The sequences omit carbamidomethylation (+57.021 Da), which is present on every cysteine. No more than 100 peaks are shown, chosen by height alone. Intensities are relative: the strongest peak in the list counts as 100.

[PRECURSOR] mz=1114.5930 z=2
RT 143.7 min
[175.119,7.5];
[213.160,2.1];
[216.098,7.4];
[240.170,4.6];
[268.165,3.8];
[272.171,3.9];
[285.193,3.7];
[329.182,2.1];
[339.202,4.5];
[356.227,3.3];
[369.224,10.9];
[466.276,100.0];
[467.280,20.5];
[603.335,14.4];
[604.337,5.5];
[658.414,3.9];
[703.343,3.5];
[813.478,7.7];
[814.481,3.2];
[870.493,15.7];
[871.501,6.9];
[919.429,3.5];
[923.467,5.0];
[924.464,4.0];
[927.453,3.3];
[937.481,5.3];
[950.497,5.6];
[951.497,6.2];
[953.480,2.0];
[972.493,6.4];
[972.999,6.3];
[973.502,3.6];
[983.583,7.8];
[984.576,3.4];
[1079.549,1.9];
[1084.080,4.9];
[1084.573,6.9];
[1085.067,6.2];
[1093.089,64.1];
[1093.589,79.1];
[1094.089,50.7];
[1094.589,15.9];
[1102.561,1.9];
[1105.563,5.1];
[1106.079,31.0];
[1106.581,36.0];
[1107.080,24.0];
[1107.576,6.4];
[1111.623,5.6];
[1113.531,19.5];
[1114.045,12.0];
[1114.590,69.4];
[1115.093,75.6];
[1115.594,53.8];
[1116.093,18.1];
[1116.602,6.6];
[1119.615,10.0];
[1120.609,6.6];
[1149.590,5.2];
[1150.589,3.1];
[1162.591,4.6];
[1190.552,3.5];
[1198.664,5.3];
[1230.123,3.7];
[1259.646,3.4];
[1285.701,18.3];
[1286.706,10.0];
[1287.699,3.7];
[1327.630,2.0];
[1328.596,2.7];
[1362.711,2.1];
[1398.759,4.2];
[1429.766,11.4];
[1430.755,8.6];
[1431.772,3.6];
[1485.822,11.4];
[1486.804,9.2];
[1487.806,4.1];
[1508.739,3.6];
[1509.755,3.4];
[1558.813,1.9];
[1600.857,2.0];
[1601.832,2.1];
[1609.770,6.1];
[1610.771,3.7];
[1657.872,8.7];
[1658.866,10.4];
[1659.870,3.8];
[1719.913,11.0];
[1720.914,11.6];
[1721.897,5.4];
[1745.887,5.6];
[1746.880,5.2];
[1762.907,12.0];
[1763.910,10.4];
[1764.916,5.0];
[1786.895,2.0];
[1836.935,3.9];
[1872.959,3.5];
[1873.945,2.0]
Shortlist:
1. [Carbamyl]-KLASQGDSISSQLGPIHPPPR - 99%
Modifications: carbamylation on the N-terminus
Elemental formula: C96H158N30O31
Precursor error: +0.2 ppm
Intensity explained: 59%
Bonds covered: 17 of 20
Taxon: Homo sapiens
Observed mass: 2227.171 Da
Labelled peaks: 466.276 -> y4, 1115.093 -> prec++ isotope, 1114.590 -> prec++, 1115.594 -> prec++ 2nd isotope, 1106.581 -> prec-NH3++ isotope, 1106.079 -> prec-NH3++, 1107.080 -> prec-NH3++ 2nd isotope, 467.280 -> y4 isotope, 1285.701 -> y12, 1116.093 -> prec++ 3rd isotope, 870.493 -> y8, 603.335 -> y5, 1762.907 -> b17, 1485.822 -> y14, 369.224 -> y3, 1658.866 -> y16 isotope, 1763.910 -> b17 isotope, 1286.706 -> y12 isotope, 1657.872 -> y16, 983.583 -> y9, 813.478 -> y7, 175.119 -> y1, 216.098 -> internal-SQ, 871.501 -> y8 isotope, 1107.576 -> prec-NH3++ 3rd isotope, 972.493 -> y19++, 972.999 -> y19++ isotope, 1745.887 -> b17-NH3, 1111.623 -> y10, 604.337 -> y5 isotope, 1198.664 -> y11, 1746.880 -> b17-NH3 isotope, 1764.916 -> b17 2nd isotope, 339.202 -> b3-NH3, 1398.759 -> y13, 272.171 -> y2, 268.165 -> b2-NH3, 1659.870 -> y16 2nd isotope, 285.193 -> b2, 1287.699 -> y12 2nd isotope, 973.502 -> y19++ 2nd isotope, 1872.959 -> y18, 356.227 -> b3, 814.481 -> y7 isotope, 329.182 -> internal-SQL, 1600.857 -> y15

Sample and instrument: The biological source of the sample is Homo sapiens. Peptides were generated by digestion with trypsin. Fragmented using HCD.